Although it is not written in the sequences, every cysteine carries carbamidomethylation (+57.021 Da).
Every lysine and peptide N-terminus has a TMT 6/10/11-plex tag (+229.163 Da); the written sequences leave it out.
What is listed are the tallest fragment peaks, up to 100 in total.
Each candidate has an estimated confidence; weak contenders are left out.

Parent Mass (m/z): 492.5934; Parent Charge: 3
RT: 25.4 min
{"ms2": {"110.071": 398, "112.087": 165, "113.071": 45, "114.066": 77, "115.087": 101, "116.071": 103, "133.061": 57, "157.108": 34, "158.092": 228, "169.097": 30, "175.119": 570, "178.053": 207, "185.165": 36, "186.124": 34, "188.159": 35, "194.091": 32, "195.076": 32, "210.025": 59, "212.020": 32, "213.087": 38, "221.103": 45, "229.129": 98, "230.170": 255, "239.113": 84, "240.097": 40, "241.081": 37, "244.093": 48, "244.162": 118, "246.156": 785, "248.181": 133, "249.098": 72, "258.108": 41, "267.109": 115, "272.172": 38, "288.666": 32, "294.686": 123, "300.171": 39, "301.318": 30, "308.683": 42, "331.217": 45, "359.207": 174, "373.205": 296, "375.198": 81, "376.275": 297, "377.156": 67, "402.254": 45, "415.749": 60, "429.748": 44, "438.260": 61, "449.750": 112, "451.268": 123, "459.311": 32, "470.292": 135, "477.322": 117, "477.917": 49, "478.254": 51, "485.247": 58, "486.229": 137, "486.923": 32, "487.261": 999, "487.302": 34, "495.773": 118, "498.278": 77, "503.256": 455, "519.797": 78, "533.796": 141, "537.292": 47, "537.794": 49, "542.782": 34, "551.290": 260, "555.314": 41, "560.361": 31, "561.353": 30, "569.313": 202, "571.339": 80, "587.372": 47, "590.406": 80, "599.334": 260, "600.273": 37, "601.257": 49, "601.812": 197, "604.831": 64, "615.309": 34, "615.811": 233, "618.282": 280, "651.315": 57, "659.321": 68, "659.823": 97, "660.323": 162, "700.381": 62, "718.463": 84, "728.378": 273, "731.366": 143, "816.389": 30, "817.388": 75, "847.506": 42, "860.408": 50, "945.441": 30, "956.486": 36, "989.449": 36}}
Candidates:
* TREELDQEAR - 99%
PTMs: only the fixed ones
Chemical formula: C57[13C]4H103N18[15N]O23
Precursor mass error: +0.3 ppm
Cleavages seen: 9 of 9
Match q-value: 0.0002
Fragment annotation: 112.087 -> imm(R-NH3), 157.108 -> y1-H2O, 158.092 -> y1-NH3, 175.119 -> y1, 229.129 -> y2-NH3, 230.170 -> whole tag, 240.097 -> int QE-H2O, 244.093 -> int DQ, 244.162 -> b2++, 246.156 -> y2, 258.108 -> int QE, 300.171 -> b3-NH3++, 308.683 -> b3++, 331.217 -> b1, 373.205 -> b4++, 375.198 -> y3, 429.748 -> b5++, 470.292 -> b2-NH3, 478.254 -> b6-H2O++, 485.247 -> y4-H2O, 486.229 -> y4-NH3, 487.261 -> b6++, 503.256 -> y4, 551.290 -> b7++, 599.334 -> b3-NH3, 600.273 -> y5-H2O, 601.257 -> y5-NH3, 615.811 -> b8++, 618.282 -> y5, 728.378 -> b4-NH3, 731.366 -> y6, 860.408 -> y7, 956.486 -> b6-NH3, 989.449 -> y8

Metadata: Enzyme used for proteolysis: trypsin.